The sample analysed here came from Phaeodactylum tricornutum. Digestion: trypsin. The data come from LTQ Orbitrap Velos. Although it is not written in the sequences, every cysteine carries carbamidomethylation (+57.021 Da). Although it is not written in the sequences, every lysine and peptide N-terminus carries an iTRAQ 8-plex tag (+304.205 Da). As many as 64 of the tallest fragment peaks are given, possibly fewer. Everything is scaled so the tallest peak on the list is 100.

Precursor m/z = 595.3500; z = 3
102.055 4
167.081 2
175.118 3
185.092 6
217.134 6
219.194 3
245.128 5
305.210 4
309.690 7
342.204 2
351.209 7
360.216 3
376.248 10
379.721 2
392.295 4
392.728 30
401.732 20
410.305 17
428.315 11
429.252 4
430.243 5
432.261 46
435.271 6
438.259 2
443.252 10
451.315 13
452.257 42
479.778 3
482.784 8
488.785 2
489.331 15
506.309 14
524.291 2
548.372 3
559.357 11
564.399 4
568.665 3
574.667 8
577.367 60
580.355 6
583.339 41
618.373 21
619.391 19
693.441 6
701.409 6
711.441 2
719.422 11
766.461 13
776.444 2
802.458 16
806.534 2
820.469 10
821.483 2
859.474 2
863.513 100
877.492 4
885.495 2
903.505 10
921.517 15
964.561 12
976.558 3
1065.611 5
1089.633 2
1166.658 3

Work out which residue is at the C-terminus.
R, that is, arginine.

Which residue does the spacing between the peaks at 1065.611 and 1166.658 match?
The difference is 101.047, which corresponds to threonine (T), residue mass 101.048.

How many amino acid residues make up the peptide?
Its length is 13 residues.

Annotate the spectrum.
175.12 y1, 435.27 y3, 506.31 y4, 619.39 y5, 766.46 y6, 863.51 y7, 432.26 y7^2, 964.56 y8, 482.78 y8^2, 1065.61 y9, 1166.66 y10, 376.25 b1, 489.33 b2, 618.37 b3, 719.42 b4, 820.47 b5, 921.52 b6, 701.41 b4-H2O, 802.46 b5-H2O, 903.51 b6-H2O, 217.13 int. PF-CO, 245.13 int. PF, 429.25 int. PFLA, 102.06 E immonium, 305.21 tag ion

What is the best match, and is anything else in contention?
AIETTTPFLAFLR (0.99)

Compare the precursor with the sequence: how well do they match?
Theoretical m/z 595.3468; mass error +5.3 ppm.

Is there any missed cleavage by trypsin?
None were missed.